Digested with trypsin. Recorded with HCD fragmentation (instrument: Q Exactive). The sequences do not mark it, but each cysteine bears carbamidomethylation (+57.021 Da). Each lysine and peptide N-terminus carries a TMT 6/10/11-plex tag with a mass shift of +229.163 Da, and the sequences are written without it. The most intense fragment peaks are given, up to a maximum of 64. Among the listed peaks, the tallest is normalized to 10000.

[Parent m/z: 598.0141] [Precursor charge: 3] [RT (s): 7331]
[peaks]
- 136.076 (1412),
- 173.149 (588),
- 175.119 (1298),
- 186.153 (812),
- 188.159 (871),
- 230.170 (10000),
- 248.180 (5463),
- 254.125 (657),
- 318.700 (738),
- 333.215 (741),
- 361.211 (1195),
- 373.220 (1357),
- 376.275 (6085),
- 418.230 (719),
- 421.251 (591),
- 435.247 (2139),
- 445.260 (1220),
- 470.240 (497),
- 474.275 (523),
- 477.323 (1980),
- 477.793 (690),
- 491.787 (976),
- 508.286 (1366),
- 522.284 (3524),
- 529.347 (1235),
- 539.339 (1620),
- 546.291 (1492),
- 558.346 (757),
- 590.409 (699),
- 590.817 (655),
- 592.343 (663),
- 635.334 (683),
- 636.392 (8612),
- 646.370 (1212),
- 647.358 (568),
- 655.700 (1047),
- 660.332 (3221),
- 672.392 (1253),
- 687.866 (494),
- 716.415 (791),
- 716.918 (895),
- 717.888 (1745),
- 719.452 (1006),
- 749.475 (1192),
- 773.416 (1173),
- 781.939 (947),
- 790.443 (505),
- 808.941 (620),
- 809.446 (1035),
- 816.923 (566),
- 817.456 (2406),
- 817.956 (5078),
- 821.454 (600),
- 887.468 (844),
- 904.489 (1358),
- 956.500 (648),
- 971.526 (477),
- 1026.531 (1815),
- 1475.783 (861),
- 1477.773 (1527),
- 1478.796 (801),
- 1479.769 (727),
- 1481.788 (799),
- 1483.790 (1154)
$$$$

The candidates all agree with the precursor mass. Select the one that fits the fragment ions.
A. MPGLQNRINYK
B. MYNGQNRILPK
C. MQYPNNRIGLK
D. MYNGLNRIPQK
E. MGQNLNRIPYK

Final answer: E, MGQNLNRIPYK.

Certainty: almost certain
Annotation: 376.275 = y1; 539.339 = y2; 636.392 = y3; 318.700 = y3²⁺; 749.475 = y4; 716.415 = y10²⁺; 361.211 = b1; 418.230 = b2; 546.291 = b3; 660.332 = b4; 773.416 = b5; 887.468 = b6; 522.284 = b7²⁺; 558.346 = y7-NH3²⁺; 1026.531 = b7-NH3; 333.215 = a1; 592.343 = precursor-NH3³⁺; 136.076 = Imm-Y; 230.170 = intact tag; 716.918 = y10²⁺ M+1